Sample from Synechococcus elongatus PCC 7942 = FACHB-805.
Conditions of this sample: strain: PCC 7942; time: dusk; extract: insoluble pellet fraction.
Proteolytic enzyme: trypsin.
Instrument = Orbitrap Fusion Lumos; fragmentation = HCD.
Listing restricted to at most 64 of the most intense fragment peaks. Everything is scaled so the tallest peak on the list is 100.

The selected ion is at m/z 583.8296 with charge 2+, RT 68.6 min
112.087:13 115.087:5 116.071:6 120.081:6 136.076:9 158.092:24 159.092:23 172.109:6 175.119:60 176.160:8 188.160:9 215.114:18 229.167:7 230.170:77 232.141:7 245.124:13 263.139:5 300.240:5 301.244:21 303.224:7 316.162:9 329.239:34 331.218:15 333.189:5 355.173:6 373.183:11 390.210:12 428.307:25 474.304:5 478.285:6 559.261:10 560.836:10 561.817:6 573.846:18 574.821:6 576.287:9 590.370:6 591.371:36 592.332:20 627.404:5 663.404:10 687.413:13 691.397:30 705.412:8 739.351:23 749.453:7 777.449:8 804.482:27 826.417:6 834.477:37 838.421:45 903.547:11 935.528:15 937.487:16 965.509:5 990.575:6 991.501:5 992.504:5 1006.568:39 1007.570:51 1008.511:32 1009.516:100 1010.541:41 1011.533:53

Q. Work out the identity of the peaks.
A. 175.119 -> y1, 232.141 -> y2, 333.189 -> y3, 390.210 -> y4, 576.287 -> y5, 739.351 -> y6, 838.421 -> y7, 329.239 -> b1, 428.307 -> b2, 591.371 -> b3, 777.449 -> b4, 834.477 -> b5, 935.528 -> b6, 158.092 -> y1-NH3, 215.114 -> y2-NH3, 316.162 -> y3-NH3, 373.183 -> y4-NH3, 559.261 -> y5-NH3, 301.244 -> a1, 749.453 -> a4, 574.821 -> precursor-H2O++, 112.087 -> imm R-NH3, 136.076 -> imm Y, 159.092 -> imm W, 230.170 -> whole tag

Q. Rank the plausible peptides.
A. [TMT6plex]-VVYWGTGR - 0.99

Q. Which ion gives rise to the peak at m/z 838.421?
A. Ion y7 is the peak at m/z 838.421: the last 7 residues (VYWGTGR), charge 1+.